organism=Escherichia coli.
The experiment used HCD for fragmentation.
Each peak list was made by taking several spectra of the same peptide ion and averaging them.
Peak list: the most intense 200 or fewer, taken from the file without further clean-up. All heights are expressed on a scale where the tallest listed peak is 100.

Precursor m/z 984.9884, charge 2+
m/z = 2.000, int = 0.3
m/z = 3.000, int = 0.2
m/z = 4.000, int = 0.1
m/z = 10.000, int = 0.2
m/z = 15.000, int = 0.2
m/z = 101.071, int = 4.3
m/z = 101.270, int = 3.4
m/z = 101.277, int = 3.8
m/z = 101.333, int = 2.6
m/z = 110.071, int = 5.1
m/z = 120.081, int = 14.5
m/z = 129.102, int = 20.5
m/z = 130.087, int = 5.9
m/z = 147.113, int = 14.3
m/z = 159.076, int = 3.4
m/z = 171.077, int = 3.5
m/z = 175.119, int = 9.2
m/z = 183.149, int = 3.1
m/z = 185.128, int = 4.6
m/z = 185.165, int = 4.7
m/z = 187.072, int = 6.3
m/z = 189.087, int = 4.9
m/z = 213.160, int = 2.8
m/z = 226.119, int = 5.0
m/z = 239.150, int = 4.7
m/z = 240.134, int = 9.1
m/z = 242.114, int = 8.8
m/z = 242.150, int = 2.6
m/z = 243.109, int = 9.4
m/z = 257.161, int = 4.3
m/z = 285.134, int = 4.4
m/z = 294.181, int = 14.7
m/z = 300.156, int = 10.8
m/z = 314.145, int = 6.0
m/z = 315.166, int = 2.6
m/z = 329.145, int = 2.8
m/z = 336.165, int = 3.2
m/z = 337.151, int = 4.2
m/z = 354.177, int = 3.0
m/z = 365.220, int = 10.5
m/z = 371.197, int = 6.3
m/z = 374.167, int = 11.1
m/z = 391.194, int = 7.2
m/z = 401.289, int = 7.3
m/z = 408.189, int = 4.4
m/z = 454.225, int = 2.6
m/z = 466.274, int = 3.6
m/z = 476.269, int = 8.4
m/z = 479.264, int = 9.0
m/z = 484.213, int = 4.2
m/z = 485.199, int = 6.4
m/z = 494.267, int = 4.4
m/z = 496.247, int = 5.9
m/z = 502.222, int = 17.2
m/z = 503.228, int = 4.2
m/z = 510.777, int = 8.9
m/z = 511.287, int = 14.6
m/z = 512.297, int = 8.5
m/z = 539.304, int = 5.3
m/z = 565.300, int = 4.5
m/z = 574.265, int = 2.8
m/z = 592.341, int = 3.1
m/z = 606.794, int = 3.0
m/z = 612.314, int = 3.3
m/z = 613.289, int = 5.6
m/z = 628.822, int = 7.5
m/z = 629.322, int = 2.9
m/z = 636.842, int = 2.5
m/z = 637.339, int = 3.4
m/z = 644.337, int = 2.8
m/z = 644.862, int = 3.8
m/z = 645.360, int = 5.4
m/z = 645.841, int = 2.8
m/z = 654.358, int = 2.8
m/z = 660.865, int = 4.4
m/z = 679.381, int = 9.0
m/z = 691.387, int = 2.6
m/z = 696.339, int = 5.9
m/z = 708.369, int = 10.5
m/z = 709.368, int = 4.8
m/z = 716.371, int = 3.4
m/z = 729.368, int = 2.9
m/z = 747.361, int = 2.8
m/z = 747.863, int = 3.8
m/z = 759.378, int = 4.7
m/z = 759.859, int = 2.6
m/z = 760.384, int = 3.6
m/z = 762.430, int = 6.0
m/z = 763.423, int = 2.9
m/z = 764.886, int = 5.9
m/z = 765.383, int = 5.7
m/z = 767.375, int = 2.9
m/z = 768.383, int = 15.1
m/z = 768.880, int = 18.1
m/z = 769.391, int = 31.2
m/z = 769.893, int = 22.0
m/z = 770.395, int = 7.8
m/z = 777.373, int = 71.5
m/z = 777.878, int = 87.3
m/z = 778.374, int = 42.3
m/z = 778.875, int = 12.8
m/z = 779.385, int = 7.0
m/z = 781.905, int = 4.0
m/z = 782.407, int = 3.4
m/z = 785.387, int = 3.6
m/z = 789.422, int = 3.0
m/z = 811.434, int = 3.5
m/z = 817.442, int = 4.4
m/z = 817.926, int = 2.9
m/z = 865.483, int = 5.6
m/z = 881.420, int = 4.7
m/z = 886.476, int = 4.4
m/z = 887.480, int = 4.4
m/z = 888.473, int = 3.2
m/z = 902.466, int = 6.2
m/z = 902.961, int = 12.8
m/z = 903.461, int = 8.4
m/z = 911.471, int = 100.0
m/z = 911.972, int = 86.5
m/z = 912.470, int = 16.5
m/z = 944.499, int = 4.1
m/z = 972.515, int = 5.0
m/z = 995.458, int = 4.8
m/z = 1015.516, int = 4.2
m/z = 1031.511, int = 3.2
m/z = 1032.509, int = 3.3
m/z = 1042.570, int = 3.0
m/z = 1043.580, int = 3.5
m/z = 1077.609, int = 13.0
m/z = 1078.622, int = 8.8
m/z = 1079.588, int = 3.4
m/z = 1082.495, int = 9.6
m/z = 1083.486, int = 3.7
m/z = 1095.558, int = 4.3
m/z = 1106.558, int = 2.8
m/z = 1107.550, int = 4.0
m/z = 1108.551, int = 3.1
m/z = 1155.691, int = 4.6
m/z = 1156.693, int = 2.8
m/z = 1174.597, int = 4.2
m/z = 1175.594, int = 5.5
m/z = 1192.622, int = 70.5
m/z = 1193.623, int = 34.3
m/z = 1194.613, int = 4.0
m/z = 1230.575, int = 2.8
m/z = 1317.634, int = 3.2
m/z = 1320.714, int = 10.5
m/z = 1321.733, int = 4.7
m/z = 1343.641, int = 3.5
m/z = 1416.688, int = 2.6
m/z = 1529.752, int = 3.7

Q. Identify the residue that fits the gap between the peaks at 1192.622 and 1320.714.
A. Gap 128.092: lysine (K), residue mass 128.095.

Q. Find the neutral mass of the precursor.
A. The calculation (m/z − 1.00728) × 2 returns 1967.962 Da.

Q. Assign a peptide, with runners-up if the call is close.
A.
1) M[Oxidation]STANQKPTESVSLNAFK (0.99)

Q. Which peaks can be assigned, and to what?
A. imm(Q) (101.071); imm(F) (120.081); y1-18 (129.102); y1-17 (130.087); y1 (147.113); b2-64 (171.077); internal ST (189.087); internal NQ (243.109); internal QK (257.161); y2 (294.181); internal ANQ (314.145); internal SLN (315.166); y3 (365.220); internal STAN (374.167); y4 (479.264); y5 (592.341); y12^2+ (660.865); y6 (679.381); y13-17^2+ (716.371); b7 (777.373); b7 M+1 (778.374); b7 M+2 (779.385); y14^2+ (781.905); y14^2+ M+1 (782.407); y15^2+ (817.442); y8 (865.483); y17-18^2+ (902.466); y17-18^2+ M+1 (902.961); y17-18^2+ M+2 (903.461); y17^2+ (911.471); y17^2+ M+1 (911.972); y17^2+ M+2 (912.470); y10 (1095.558); y11-18 (1174.597); y11-17 (1175.594); y11 (1192.622); y11 M+1 (1193.623); y11 M+2 (1194.613); y12 (1320.714); y12 M+1 (1321.733)

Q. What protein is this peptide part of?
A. Dipeptide and tripeptide permease A (dtpA, P77304), residues 1 to 18.

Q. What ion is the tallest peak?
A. For m/z 911.471, the assignment is y17^2+: the last 17 residues (STANQKPTESVSLNAFK), charge 2+.